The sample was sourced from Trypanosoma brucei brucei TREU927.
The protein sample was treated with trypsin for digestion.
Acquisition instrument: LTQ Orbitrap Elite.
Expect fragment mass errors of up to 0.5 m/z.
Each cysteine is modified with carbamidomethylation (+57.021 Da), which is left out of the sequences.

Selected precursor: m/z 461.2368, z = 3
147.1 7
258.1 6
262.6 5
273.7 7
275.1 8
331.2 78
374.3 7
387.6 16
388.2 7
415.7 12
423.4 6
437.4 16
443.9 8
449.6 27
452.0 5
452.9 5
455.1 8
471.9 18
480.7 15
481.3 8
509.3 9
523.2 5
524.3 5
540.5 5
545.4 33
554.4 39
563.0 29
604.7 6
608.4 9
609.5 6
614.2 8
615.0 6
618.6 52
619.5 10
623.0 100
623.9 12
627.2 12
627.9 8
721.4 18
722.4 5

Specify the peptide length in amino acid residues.
It contains 11 residues.

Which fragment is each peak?
147.1 -> y1 | 273.7 -> b4 2+ | 331.2 -> b5 2+ | 387.6 -> b6 2+ | 415.7 -> y10 3+ | 437.4 -> b7 2+ | 471.9 -> b8-H2O 2+ | 480.7 -> b8 2+ | 509.3 -> y4 | 545.4 -> b9-H2O 2+ or y9-H2O 2+ | 554.4 -> y9 2+ or b9 2+ | 608.4 -> y5 | 618.6 -> b10 2+ | 623.0 -> y10 2+ | 721.4 -> y6 | 722.4 -> y6 M+1

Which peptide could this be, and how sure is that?
HHRDDIVSFQK (99%)

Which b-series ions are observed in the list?
b4, b5, b6, b7, b8 and b10.